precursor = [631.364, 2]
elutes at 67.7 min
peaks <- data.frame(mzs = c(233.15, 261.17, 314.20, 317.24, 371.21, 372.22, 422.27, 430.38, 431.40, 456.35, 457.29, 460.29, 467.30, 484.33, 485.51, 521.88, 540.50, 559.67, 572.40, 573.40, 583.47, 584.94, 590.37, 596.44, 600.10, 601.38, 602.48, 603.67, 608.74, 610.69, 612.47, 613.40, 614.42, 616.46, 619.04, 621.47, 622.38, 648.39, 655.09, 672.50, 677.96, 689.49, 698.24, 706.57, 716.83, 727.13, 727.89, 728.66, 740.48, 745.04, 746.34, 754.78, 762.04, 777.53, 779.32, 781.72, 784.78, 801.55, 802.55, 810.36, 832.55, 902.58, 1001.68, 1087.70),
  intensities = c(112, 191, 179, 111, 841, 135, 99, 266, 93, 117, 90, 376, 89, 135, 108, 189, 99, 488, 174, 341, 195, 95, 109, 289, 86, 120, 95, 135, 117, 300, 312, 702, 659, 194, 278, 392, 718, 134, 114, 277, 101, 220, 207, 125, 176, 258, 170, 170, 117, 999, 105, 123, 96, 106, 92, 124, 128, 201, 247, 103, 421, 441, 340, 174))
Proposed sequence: IFVTEVLDAVR (very strong, 99%)
Formula: C58H96N14O17; Calculated monoisotopic mass: 1260.7078 Da; Explained intensity: 26%; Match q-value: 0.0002; Neutral mass: 1260.713 Da; Residues the ladder does not order: I1-F2, D8-V10
Fragment matches: a2 at 233.15; b2 at 261.17; y4 at 460.29; b5-H2O at 572.40; y5 at 573.40; b5 at 590.37; precursor-H2O²⁺ at 622.38; y6 at 672.50; b6 at 689.49; y7 at 801.55; b7 at 802.55; y8 at 902.58; y9 at 1001.68; b10 at 1087.70

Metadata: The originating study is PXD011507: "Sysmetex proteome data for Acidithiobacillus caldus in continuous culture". Biological source: Acidithiobacillus caldus. Recorded for this sample: strain: DSM 8584; genome: GCF_000175575.2; setting: axenic continuous culture, 38 °C; medium: Mackintosh basal salt medium with 5 mM potassium tetrathionate, pH 2.0. Proteolysis was carried out with trypsin. MS2 spectra: CID, acquired on LTQ Orbitrap Elite. Fragments were measured at unit resolution, so match them within 0.5 m/z.